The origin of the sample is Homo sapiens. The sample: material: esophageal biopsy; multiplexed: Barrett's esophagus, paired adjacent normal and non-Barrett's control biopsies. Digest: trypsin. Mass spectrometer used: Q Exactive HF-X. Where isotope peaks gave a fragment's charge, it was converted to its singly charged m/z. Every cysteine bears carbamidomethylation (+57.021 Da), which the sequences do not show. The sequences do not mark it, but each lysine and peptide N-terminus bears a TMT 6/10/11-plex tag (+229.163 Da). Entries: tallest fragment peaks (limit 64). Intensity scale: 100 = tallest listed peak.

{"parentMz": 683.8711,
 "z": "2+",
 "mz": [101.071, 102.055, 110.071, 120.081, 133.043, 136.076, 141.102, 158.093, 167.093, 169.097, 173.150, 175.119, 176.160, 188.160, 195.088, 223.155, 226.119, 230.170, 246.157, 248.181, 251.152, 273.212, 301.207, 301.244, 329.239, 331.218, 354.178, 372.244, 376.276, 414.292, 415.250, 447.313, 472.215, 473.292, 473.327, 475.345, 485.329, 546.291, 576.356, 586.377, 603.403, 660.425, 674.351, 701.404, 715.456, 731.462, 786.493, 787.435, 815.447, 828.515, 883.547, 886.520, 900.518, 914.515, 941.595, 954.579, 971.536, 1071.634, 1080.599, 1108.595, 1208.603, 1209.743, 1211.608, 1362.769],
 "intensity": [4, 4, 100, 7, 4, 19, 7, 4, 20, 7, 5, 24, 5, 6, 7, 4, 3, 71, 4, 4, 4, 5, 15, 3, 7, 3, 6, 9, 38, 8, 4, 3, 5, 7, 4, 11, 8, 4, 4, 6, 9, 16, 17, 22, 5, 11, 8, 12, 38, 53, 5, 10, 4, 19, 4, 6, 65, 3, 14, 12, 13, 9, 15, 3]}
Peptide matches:
* ANMQLLYER, 0.90
Molecular formula: C57[13C]4H100N15[15N]O17S
Cleavages seen: 7 of 8
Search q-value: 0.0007
Species: Homo sapiens
Measured neutral mass: 1365.728 Da
Labelled peaks: 230.17 [tag ion] | 175.12 [y1] | 136.08 [imm(Y)] | 674.35 [b4] | 301.21 [b1] | 787.44 [b5] | 273.21 [a1] | 546.29 [b3] | 102.06 [imm(E)] | 900.52 [b6] | 101.07 [imm(Q)] | 158.09 [y1-NH3] | 415.25 [b2]